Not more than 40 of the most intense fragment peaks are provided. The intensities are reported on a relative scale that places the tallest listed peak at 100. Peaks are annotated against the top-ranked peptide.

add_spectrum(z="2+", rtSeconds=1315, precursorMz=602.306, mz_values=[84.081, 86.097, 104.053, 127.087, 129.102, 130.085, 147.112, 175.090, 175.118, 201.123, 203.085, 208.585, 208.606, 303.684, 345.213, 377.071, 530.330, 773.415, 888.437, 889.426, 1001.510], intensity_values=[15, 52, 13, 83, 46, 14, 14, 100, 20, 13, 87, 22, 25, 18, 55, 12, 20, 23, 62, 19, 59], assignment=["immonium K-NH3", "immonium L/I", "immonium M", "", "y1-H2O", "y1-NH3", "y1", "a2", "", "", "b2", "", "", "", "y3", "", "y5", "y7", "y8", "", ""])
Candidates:
- AMLDENGKPTK 0.99
Modified residues: none
Formula: C50H86N14O18S
Theoretical neutral mass: 1202.5965 Da
Share of listed intensity explained: 65%
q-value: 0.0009
Residues whose order the peaks leave open: A1-M2, E5-N6, G7-K8, P9-T10

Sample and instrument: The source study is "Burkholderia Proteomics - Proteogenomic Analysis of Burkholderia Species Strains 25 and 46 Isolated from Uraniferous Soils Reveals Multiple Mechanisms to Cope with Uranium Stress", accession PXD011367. This sample is of Burkholderia sp. H5.7(2011) origin. Experimental condition: strain: SRS-46; genome: SAMN08567954; material: cells; treatment: untreated (no uranium); dose: 0 µM uranium; time: 1 day; medium: 4 M medium with 0.04% yeast extract. Proteins were digested with trypsin. Data were collected on Q Exactive.